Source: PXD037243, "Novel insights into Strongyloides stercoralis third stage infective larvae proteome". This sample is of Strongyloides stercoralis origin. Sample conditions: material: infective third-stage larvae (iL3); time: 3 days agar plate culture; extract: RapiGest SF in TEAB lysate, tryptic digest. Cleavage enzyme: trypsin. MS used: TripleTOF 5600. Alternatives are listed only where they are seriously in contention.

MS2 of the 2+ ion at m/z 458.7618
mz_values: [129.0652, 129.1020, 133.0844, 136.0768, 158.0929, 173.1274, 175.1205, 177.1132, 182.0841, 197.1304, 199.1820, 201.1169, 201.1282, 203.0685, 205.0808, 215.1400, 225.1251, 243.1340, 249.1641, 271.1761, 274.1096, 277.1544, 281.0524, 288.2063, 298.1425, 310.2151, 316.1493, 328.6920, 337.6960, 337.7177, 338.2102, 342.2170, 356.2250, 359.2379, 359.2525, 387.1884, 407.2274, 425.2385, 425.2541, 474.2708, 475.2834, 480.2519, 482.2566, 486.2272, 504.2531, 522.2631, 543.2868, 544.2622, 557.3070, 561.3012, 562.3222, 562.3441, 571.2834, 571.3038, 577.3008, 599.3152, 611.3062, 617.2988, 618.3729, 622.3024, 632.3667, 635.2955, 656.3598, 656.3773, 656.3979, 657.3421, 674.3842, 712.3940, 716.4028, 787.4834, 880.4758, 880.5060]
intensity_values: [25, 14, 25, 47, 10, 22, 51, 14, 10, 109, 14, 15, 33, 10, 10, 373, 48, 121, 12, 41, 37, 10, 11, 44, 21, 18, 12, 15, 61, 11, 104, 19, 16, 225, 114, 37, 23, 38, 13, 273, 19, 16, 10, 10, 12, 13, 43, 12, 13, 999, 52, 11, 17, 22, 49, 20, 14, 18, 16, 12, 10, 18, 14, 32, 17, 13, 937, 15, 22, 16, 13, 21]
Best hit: EILSDALR (very strong)
Mods: none | Mass error: +7.1 ppm | Explained intensity: 77% | Backbone bonds with an ion: 6 of 7 | From protein: Major antigen (A0A0K0ES28) | Residues whose order the peaks leave open: E1-I2
Peak labels:
- y1-NH3, 158.0929
- y1, 175.1205
- internal-SD, 203.0685
- a2, 215.1400
- b2-H2O, 225.1251
- b2, 243.1340
- y2-NH3, 271.1761
- y2, 288.2063
- internal-LSD-H2O, 298.1425
- internal-LSD, 316.1493
- y6-H2O^2, 328.6920
- y6^2, 337.6960
- b3-H2O, 338.2102
- y3-NH3, 342.2170
- b3, 356.2250
- y3, 359.2379
- internal-LSDA, 387.1884
- b4-H2O, 425.2385
- y4, 474.2708
- y5-H2O, 543.2868
- y5-NH3, 544.2622
- y5, 561.3012
- b6-H2O, 611.3062
- y6-H2O, 656.3773
- y6, 674.3842